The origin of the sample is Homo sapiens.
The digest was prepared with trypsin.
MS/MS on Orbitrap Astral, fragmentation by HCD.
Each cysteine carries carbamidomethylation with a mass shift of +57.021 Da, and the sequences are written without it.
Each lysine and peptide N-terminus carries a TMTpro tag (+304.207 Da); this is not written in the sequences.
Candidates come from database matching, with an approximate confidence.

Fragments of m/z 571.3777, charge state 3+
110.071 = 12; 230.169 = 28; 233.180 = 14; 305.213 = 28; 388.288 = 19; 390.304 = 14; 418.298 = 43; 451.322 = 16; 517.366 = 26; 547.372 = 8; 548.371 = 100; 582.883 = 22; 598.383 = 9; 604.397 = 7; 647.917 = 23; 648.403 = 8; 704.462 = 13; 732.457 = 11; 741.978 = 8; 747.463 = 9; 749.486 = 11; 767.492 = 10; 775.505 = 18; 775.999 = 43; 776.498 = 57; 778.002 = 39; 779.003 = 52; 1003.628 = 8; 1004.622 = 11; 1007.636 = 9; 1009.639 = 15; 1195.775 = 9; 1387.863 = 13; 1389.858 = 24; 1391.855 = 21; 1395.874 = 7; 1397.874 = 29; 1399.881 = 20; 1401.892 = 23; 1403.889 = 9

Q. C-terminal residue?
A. Lysine, symbol K.

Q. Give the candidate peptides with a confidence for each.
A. LVSQKPK [99%]

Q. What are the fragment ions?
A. 305.213 intact tag, 390.304 a1, 418.298 b1, 451.322 y1, 517.366 b2, 548.371 y2, 582.883 b5(2+), 598.383 y5(2+), 604.397 b3, 647.917 y6(2+), 648.403 int SQK, 704.462 a4, 732.457 b4, 747.463 int VSQK, 1195.775 y5

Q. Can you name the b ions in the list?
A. b1, b2, b3, b4 and b5.

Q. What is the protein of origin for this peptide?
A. Glucosidase 2 subunit beta (PRKCSH, P14314), residues 432 to 438.